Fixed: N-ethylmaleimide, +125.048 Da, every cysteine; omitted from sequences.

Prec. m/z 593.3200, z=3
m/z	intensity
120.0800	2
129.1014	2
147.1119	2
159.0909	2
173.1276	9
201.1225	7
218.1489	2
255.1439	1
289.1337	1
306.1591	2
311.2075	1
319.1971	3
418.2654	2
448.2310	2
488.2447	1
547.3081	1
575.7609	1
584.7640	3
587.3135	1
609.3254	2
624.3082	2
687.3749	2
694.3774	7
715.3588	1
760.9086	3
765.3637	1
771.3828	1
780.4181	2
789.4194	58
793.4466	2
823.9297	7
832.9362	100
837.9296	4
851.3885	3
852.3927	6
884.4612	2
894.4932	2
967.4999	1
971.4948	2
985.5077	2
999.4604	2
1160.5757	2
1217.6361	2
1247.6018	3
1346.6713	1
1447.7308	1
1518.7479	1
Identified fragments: y15++ (832.94), y14++ (789.42), a2 (173.13), y15-H2O++ (823.93), b2 (201.12), y6 (694.38), y3 (319.20), y13++ (760.91), imm. F (120.08), y4 (418.27), y11 (1217.64), y2 (218.15), y14-H2O++ (780.42), y1 (147.11), y8 (894.49), b9 (985.51), SGFR internal (448.23), b8 (884.46), y11++ (609.33), y1-H2O (129.10), y7 (793.45), y12++ (687.37), y5 (547.31), b9-H2O (967.50), p-H2O+++ (587.31)
First choice: ISGFRPPETVFEVTAK (high)
Modified residues: none; Molecular formula: C82H128N20O24; Share of listed intensity explained: 84%; Bond coverage: 13 of 15; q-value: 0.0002; Order taken from the database: P6-E8

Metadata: The study covers Yarrowia lipolytica and Rhodotorula toruloides. Experimental condition: strain: IFO0880; material: cells; method: label-free data-dependent acquisition, Orbitrap Fusion Lumos. Digest: trypsin. Peptides were fragmented with HCD.